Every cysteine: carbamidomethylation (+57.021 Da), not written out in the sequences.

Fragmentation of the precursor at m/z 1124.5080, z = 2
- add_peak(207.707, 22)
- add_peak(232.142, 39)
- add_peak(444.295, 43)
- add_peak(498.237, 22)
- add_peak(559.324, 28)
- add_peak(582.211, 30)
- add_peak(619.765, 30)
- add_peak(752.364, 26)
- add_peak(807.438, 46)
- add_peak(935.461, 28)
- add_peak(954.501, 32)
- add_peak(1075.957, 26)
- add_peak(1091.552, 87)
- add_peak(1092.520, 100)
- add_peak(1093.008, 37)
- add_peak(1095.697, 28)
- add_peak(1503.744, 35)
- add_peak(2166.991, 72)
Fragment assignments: 1091.552 (y9) | 807.438 (y7) | 444.295 (y4) | 232.142 (y2) | 1503.744 (y13-CH4SO) | 954.501 (y8) | 582.211 (b6) | 559.324 (y5)
Possible sequences: {"(pyro)-QGPSDNVM(ox)NNTHFTFDLVGR": "90%"}
PTMs: cyclisation to pyroglutamate on the N-terminus and oxidation on M8 | Elemental formula: C96H142N28O33S | Precursor error: -0.0 ppm | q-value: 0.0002 | Measured neutral mass: 2247.001 Da | Order not fixed by the main ion series: Q1-N6, V7-T11, T14-F15, L17-V18, G19-R20

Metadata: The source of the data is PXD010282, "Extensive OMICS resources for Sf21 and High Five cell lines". The study covers Spodoptera frugiperda and Trichoplusia ni. Conditions of this sample: strain: High Five; material: cells; extract: tryptic peptides, high pH reversed-phase prefractionated; method: MaxQuant Andromeda peak list, HCD FTMS. The protease here was trypsin. Fragment m/z values are singly charged equivalents where a charge could be assigned, and as recorded otherwise.